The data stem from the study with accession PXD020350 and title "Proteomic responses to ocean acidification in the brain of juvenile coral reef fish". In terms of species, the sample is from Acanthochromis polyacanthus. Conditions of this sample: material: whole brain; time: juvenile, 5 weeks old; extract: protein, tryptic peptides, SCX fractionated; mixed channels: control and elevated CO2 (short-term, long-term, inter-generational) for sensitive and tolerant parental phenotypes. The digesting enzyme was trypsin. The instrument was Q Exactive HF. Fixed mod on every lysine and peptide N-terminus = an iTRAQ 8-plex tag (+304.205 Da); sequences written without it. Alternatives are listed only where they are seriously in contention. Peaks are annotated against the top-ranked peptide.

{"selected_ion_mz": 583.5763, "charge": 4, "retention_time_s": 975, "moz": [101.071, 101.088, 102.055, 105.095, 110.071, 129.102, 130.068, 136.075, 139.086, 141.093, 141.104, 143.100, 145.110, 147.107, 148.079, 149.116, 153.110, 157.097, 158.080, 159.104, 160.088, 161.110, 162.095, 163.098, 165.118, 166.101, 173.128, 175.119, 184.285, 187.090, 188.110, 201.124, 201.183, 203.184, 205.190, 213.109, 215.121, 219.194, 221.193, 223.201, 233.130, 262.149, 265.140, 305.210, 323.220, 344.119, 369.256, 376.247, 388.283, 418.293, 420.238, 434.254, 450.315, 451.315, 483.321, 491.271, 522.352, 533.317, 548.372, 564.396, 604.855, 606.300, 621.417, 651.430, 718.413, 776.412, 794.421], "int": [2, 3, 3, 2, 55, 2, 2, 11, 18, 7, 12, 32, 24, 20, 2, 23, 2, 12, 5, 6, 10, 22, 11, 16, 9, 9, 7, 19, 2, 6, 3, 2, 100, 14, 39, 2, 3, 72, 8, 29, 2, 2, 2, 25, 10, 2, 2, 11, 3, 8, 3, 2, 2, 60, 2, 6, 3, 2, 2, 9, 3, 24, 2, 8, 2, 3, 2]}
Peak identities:
451.32  y1
305.21  tag ion
606.30  b3
376.25  b1
564.40  y2
651.43  y3
491.27  b2
102.06  immonium E
776.41  b5
604.86  b6^2+
Ranking:
  ADDLGKGGNDESLK, highly likely, 90%
Mods: only the fixed ones
Formula: C78[13C]21H167N26[15N]3O34
Precursor error: -3.6 ppm
Intensity explained: 18%
Source protein: Superoxide dismutase [Cu-Zn] (A0A3Q1F2M8)
Position in protein: 124-137
Species: Acanthochromis polyacanthus
Precursor neutral mass: 2330.276 Da
Stretches of unproven order: L4-G5, G7-E11